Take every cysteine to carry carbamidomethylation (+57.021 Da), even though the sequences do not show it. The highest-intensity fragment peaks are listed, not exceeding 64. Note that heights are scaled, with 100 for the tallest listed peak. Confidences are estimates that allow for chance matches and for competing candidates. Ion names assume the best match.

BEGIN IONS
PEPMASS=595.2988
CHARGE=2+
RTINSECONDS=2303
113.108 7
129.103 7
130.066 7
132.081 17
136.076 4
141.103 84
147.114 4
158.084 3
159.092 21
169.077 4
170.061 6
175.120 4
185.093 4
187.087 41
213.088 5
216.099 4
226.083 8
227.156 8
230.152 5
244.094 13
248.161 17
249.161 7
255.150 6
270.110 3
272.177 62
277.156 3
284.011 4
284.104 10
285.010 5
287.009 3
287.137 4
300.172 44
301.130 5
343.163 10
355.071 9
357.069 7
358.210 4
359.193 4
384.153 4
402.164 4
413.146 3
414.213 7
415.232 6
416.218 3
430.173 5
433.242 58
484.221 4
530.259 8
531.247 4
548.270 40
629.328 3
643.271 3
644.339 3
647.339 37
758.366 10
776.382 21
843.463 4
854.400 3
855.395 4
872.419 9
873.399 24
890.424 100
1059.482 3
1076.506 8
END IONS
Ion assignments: y1 at 147.11, y2 at 248.16, y4 at 433.24, y5 at 548.27, y6 at 647.34, y7 at 776.38, y8 at 890.42, y9 at 1076.51, b2 at 300.17, b3 at 414.21, y1-18 at 129.10, y2-18 at 230.15, y3-18 at 358.21, y3-17 at 359.19, y4-18 at 415.23, y4-17 at 416.22, y5-18 at 530.26, y5-17 at 531.25, y6-18 at 629.33, y7-18 at 758.37, y8-18 at 872.42, y8-17 at 873.40, y9-17 at 1059.48, a2 at 272.18, internal NE-28 at 216.10, internal NE-18 at 226.08, internal NE at 244.09, internal GQT at 287.14, internal WN at 301.13, internal NEV at 343.16, internal DGQT at 402.16, internal WNE at 430.17, immonium W at 159.09
Candidate: LWNEVDGQTK
Posterior probability: 99%
Formula: C52H80N14O18; Calculated mass: 1188.5775 Da; Intensity explained: 67%; Source protein: WD repeat-containing protein 44 (WDR44, Q5JSH3); Residues the ladder does not order: G7-Q8

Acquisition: Organism: Homo sapiens. Fragmentation: HCD.